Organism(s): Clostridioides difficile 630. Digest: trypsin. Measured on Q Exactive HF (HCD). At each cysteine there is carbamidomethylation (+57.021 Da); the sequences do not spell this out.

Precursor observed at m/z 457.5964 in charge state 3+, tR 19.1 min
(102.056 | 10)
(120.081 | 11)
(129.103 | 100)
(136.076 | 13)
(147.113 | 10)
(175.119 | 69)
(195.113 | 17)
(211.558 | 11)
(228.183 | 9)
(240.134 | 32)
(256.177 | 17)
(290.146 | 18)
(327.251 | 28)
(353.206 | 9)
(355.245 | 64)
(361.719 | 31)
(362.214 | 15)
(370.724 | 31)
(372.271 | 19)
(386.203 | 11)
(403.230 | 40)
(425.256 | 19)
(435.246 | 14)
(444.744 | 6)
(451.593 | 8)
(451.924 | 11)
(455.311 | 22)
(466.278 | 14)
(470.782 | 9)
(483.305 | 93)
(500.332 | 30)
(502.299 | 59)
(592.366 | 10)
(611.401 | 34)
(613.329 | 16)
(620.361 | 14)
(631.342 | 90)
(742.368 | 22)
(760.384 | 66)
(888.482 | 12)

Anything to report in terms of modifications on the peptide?
Modifications to report: none.

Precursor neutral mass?
1369.767 Da, which is the difference m/z − 1.00728 multiplied by 3.

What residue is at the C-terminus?
Arginine, i.e. R.

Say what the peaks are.
y1 +R (175.119), y2 +D (290.146), y3 +L (403.230), y4 +V (502.299), y5 +E (631.342), y6 +E (760.384), y7 +K (888.482), y7^2 (444.744), b2 +RV (256.177), b3 +V (355.245), b4 +Q (483.305), b5 +K (611.401), b6^2 +E (370.724), b7^2 +E (435.246), y3-NH3 (386.203), y5-H2O (613.329), y6-H2O (742.368), b2-NH3^2 (120.081), b4-NH3 (466.278), b6-H2O^2 (361.719), b6-NH3^2 (362.214), a2 (228.183), a3 (327.251), a4 (455.311), p-H2O^3 (451.593), p-NH3^3 (451.924), E immonium (102.056)

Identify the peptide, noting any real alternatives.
{"RVVQKEEVLDR": 0.99}

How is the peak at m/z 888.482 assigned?
The peak at m/z 888.482 is y7: the last 7 residues (KEEVLDR), charge 1+.

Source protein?
Ribonuclease Y (rny, Q18BJ3), residues 90 to 100.

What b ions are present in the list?
b2, b3, b4, b5, b6 and b7.

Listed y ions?
y1, y2, y3, y4, y5, y6 and y7.